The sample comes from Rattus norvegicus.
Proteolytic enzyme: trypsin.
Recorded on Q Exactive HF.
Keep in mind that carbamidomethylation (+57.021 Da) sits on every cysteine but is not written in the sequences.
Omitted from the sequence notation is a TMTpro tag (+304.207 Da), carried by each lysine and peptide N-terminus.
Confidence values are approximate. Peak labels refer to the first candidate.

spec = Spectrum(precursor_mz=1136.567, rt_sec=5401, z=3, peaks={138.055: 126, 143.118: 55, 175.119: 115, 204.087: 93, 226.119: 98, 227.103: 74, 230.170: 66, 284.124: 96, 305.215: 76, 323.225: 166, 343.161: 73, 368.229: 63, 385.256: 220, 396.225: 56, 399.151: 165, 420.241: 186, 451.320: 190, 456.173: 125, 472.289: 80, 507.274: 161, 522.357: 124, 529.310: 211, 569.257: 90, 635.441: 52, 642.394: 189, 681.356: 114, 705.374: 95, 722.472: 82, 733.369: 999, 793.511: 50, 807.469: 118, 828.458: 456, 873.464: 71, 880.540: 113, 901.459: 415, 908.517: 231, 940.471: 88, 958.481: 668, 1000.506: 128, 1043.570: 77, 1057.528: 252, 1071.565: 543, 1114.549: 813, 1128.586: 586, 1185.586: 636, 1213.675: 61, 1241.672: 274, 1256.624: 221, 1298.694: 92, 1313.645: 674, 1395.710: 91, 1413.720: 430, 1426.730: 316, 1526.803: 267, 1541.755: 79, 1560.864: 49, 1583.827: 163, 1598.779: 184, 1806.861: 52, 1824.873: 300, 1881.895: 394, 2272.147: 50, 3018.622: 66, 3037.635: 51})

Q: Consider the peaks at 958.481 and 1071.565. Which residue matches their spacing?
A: The residue mass of leucine or isoleucine (L/I) is 113.084, which matches the gap of 113.084.

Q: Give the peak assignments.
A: 175.119: y1; 226.119: int(PAG); 227.103: int(PE); 284.124: int(GPE); 305.215: whole tag; 343.161: int(GIGD); 368.229: y3-NH3; 385.256: y3; 396.225: int(PAGLG); 399.151: int(PEGD); 420.241: b1; 472.289: y4; 507.274: b2; 529.310: y5; 569.257: int(PEGDLG); 642.394: y6; 705.374: a4; 733.369: b4; 828.458: y8; 873.464: a6; 901.459: b6; 940.471: b7-H2O; 958.481: b7; 1000.506: y10; 1043.570: a8; 1057.528: y11; 1071.565: b8; 1114.549: y12; 1128.586: b9; 1185.586: y13; 1213.675: a10; 1241.672: b10; 1256.624: y14; 1298.694: b11; 1313.645: y15; 1395.710: b12-H2O; 1413.720: b12; 1426.730: y16; 1526.803: b13; 1541.755: y17; 1583.827: b14; 1598.779: y18; 1806.861: y20-H2O; 1824.873: y20; 1881.895: y21

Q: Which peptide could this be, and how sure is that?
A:
  DSPEPAGLGIGDIGPEGDLGAAGGGDGELGSPLR: very strong, 99%